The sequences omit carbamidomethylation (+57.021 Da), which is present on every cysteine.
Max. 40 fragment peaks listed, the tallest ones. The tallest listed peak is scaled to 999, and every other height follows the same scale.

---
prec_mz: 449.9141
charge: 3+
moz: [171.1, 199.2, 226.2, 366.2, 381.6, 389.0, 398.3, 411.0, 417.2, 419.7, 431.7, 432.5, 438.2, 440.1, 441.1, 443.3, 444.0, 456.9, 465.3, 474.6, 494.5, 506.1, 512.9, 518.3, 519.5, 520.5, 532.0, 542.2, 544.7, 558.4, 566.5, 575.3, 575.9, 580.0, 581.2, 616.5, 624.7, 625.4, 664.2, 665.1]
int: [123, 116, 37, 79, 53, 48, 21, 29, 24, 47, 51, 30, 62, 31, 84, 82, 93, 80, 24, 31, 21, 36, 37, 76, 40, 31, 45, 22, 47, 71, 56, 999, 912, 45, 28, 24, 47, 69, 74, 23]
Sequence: VVSNSPAAAGPLHK [90%]
Mods: none; Chemical formula: C59H98N18O18; Share of listed intensity explained: 35%; Bonds covered: 1 of 13; Protein match: FAD-binding FR-type domain-containing protein (CHLRE_01g000350v5, A0A2K3E4N1); Residues: 194-207; Protein's organism: Chlamydomonas reinhardtii; Observed mass: 1346.720 Da; Residues whose order the peaks leave open: S3-K14
Assignments: 171.1 a2 | 199.2 b2 | 444.0 parent-H2O+++ | 575.3 y12++

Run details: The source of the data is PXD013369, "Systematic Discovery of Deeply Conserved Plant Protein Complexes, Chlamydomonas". In terms of species, the sample is from Chlamydomonas reinhardtii. Experimental condition: run type: fraction series; strain: UTEX 2337 (cell wall-less); material: whole cells; extract: nuclear extract (CelLytic PN kit); method: size exclusion fractionation (BioSep-SEC-s4000), Orbitrap Fusion; fraction: 34. Digest: trypsin. Fragment m/z values are accurate only to about 0.5.